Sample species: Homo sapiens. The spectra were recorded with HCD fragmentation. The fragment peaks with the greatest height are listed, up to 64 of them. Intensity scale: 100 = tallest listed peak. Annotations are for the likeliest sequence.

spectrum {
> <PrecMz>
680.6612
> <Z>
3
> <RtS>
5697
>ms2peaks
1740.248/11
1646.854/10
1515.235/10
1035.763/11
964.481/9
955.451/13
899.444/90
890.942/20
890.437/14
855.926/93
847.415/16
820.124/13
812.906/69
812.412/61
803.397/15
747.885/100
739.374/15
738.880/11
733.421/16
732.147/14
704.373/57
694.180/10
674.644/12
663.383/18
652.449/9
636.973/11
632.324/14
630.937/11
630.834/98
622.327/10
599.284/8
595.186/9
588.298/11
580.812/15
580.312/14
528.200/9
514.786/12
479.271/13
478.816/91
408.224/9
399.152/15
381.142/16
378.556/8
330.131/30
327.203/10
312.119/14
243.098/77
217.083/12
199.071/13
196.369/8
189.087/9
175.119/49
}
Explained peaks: 175.12 -> y1; 479.27 -> y8^2; 514.79 -> y9^2; 580.31 -> y10^2; 630.83 -> y11^2; 704.37 -> y12^2; 747.89 -> y13^2; 812.41 -> y14^2; 855.93 -> y15^2; 899.44 -> y16^2; 243.10 -> b2; 330.13 -> b3; 622.33 -> y11-NH3^2; 738.88 -> y13-H2O^2; 739.37 -> y13-NH3^2; 803.40 -> y14-H2O^2; 847.42 -> y15-NH3^2; 890.44 -> y16-H2O^2; 955.45 -> y17-NH3^2; 312.12 -> b3-H2O; 399.15 -> b4-H2O; 528.20 -> b5-H2O; 189.09 -> internal ES-CO; 199.07 -> internal ES-H2O; 217.08 -> internal ES; 580.81 -> y10^2 isotope; 812.91 -> y14^2 isotope; 890.94 -> y16-H2O^2 isotope
What it could be:
- [+42.0106]-AESSESFTMASSPAQRRR [very strong]
Molecular formula: C82H134N28O31S; Monoisotopic mass: 2038.9491 Da; Mass error: +6.2 ppm; Protein match: DNA replication licensing factor MCM2 (MCM2, P49736); Location: 2-19; Observed mass: 2038.962 Da